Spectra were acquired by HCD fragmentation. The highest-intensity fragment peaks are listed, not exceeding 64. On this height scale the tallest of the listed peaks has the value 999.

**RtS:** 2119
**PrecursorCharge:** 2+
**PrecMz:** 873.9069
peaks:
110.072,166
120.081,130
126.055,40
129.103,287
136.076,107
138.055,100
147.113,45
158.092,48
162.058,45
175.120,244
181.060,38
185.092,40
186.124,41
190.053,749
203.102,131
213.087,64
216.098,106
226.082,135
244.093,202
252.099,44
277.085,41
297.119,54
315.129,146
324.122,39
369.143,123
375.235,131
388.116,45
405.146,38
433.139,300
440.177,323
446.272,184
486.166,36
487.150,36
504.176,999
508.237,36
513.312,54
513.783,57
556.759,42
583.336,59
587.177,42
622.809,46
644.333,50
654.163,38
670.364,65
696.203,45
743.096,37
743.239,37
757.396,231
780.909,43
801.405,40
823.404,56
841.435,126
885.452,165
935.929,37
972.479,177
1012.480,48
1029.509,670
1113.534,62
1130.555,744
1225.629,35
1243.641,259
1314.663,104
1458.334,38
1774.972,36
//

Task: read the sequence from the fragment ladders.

In neutral form, the 2+ precursor at m/z 873.9069 has a mass of 1745.799 Da.

y ions read from the C-terminal end; the starting point is water plus a proton (19.018):
y1 175.120: +156.102 = R
y3 375.235: +200.115 = possibly L/I + S, or T + V
y4 446.272: +71.037 = A
y5 583.336: +137.064 = H
y6 670.364: +87.028 = S
y7 757.396: +87.032 = S
y8 885.452: +128.056 = Q
y9 972.479: +87.027 = S
y10 1029.509: +57.030 = G
y11 1130.555: +101.046 = T
y12 1243.641: +113.086 = L/I
Last y ion to whole peptide (MH+): 503.17 = residues not identified by this step

b series, N-terminal end first, starting from the mass of a proton (1.007):
b1 190.053: +189.046 = M(+15.99) with the terminal +42.01
b3 433.139: +243.086 = possibly D + Q, or E + N, or G + W
b4 504.176: +71.037 = A

So far the sequence reads (ac)-M(ox)<gap 243.086>ALTGSQSSHA<gap 200.115>R, with masses in place of the unread parts. Any L could be I.

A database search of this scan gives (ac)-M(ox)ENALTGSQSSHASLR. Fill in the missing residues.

- EN: calculated 243.086, observed 243.086
- SL: calculated 200.116, observed 200.115
The peptide's calculated mass is 1745.800 Da.

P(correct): 99%
Fragment assignments: 110.072 imm. H, 158.092 y1-NH3, 162.058 a1, 175.120 y1, 190.053 b1, 216.098 SQ internal, 226.082 EN-H2O internal, 244.093 EN internal, 297.119 ENA-H2O internal, 315.129 ENA internal, 369.143 b3-CH4SO, 375.235 y3, 405.146 a3, 433.139 b3, 440.177 b4-CH4SO, 446.272 y4, 486.166 b4-H2O, 487.150 b4-NH3, 504.176 b4, 583.336 y5, 670.364 y6, 757.396 y7, 885.452 y8, 972.479 y9, 1012.480 y10-NH3, 1029.509 y10, 1113.534 y11-NH3, 1130.555 y11, 1225.629 y12-H2O, 1243.641 y12